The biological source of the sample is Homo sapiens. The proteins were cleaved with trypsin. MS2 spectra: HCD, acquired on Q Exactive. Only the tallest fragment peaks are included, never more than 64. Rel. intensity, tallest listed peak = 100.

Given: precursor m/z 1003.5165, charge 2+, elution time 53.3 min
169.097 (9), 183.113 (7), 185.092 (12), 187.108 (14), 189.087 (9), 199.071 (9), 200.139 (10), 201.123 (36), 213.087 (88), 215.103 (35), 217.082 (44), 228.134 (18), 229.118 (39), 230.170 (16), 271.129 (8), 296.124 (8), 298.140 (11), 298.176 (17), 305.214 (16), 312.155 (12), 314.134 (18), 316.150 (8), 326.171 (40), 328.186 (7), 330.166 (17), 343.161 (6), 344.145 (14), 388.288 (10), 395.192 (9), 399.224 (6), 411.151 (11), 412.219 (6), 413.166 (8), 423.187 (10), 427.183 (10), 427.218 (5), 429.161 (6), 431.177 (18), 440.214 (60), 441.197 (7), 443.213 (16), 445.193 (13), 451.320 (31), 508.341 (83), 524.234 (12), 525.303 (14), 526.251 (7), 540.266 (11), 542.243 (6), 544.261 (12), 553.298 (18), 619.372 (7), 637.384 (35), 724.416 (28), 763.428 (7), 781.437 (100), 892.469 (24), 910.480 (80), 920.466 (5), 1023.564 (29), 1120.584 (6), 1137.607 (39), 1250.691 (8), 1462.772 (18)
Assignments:
internal PD-28	185.09
a2	187.11
internal DT-28	189.09
internal DT-18	199.07
internal IN-28	200.14
internal DI-28	201.12
internal PD	213.09
b2	215.10
internal DT	217.08
internal IN	228.13
internal DI	229.12
internal DTP-18	296.12
cleaved tag	305.21
internal IDT-18	312.16
internal DTP	314.13
internal PDI	326.17
b3	328.19
internal IDT	330.17
internal DIN	343.16
internal DID	344.15
internal IDTP	427.22
internal DTPD	429.16
internal PDIN	440.21
b4	443.21
internal DIDT	445.19
y1	451.32
y2	508.34
b5-18	526.25
b5	544.26
internal PDINI	553.30
y3-18	619.37
y3	637.38
y4	724.42
y5-18	763.43
y5	781.44
y6-18	892.47
y6	910.48
y7	1023.56
y8-17	1120.58
y8	1137.61
y9	1250.69
y11	1462.77
Candidates:
1) VDIDTPDINIEGSEGK[+304.2071]: 0.99
Theoretical neutral mass: 2005.0176 Da
Error: +0.4 ppm
Share of listed intensity explained: 83%
Bond coverage: 13 of 15
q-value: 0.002
Species: Homo sapiens
Neutral mass: 2005.018 Da